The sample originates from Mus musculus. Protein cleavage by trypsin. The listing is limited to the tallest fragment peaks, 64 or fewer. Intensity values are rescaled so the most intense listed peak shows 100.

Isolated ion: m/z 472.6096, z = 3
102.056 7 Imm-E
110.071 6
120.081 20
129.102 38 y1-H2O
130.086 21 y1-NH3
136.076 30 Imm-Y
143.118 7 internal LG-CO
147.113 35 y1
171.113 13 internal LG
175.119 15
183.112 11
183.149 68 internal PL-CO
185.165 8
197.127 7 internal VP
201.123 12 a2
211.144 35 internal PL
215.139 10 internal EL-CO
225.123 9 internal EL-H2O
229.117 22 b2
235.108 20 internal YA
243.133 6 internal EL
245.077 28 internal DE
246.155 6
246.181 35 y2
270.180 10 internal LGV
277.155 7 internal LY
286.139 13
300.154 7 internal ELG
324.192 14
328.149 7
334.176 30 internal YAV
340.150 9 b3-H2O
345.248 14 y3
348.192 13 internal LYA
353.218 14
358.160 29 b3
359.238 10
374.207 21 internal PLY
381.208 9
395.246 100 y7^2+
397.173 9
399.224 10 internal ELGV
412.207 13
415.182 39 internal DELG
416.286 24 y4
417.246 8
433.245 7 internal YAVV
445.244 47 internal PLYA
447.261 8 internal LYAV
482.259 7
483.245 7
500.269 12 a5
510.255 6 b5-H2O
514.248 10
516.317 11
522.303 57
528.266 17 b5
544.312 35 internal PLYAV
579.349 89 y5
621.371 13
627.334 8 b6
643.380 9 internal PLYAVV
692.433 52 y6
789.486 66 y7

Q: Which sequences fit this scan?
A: LDELGVPLYAVVK
Reliability: almost certain